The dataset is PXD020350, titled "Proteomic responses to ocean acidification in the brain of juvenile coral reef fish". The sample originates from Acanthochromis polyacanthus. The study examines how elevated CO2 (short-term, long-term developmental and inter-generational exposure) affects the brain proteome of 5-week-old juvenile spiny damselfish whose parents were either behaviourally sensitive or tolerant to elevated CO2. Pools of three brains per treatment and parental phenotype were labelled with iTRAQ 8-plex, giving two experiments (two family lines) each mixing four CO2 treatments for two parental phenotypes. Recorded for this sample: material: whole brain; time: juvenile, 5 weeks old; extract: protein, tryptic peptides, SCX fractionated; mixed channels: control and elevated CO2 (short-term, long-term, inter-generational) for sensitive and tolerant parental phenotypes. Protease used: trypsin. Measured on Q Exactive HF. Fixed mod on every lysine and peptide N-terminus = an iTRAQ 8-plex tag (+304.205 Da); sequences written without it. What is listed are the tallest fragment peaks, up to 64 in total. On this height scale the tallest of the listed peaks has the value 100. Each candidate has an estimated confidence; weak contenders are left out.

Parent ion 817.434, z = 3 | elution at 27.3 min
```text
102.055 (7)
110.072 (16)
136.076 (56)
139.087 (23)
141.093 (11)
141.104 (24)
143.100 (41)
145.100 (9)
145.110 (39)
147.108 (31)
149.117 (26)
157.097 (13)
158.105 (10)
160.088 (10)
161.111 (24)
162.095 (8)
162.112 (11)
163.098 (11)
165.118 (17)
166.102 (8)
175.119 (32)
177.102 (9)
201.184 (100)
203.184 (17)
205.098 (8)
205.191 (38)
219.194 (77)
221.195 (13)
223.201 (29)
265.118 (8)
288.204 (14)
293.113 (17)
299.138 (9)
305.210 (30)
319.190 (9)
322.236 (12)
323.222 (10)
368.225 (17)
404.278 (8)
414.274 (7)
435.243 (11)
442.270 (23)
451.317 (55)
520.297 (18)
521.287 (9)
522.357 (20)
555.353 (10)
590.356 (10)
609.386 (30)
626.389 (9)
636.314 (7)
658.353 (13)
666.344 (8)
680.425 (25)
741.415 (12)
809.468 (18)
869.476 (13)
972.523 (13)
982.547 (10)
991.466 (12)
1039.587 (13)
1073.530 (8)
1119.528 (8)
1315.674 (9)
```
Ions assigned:
- 451.317: y1 +K
- 522.357: y2 +A
- 609.386: y3 +S
- 680.425: y4 +A
- 809.468: y5 +E
- 972.523: y6 +Y
- 442.270: b1 +H
- 555.353: b2 +L
- 626.389: b3 +A
- 741.415: b4 +D
- 869.476: b5 +Q
- 435.243: b5++
- 982.547: b6 +L
- 1039.587: b7 +G
- 520.297: b7++
- 1315.674: b9 +FE
- 658.353: b9++
- 991.466: b15-H2O++
- 414.274: a1
- 102.055: imm E
- 110.072: imm H
- 136.076: imm Y
- 305.210: whole tag
Top hit: HLADQLGFEYYEASAK, probability 99%
Modified residues: only the fixed ones
Calculated monoisotopic mass: 2449.2739 Da
Intensity explained: 35%
Bond coverage: 14 of 15
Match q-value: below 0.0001
Observed mass: 2449.280 Da